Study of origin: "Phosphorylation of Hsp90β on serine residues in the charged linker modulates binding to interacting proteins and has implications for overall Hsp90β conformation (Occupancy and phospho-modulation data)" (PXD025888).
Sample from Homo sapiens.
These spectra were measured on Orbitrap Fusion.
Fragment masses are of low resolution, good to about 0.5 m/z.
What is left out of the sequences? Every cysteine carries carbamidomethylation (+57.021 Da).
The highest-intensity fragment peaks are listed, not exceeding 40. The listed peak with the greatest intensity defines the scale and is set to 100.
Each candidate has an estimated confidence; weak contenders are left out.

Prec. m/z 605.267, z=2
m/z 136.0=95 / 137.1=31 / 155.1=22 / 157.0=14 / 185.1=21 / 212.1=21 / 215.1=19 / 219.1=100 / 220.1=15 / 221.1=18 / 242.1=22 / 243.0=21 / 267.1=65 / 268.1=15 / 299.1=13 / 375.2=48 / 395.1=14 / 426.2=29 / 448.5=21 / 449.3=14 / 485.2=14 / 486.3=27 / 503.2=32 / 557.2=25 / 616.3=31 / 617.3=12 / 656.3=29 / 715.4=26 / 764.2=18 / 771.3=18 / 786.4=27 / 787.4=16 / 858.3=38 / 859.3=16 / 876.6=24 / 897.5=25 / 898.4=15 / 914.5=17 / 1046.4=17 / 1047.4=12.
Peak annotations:
y1 +R(+10.01): 185.1
y2 +G: 242.1
y4 +PS: 426.2
y5 +M: 557.2
y6 +V: 656.3
y7 +D: 771.3
y8 +S: 858.3
y10 +GM: 1046.4
b2 +YG: 221.1
y9-H2O++: 486.3
y8 iso1: 859.3
y10 iso1: 1047.4
Peptide: YGMSDVMPSGR(+10.01), near certain, 99%
Elemental formula: C43[13C]6H78N10[15N]4O17S2 | Monoisotopic mass: 1208.5193 Da | Explained intensity: 26% | Bond coverage: 9 of 10 | Source protein: Pumilio homolog 1 (PUM1, Q14671) | Organism: Homo sapiens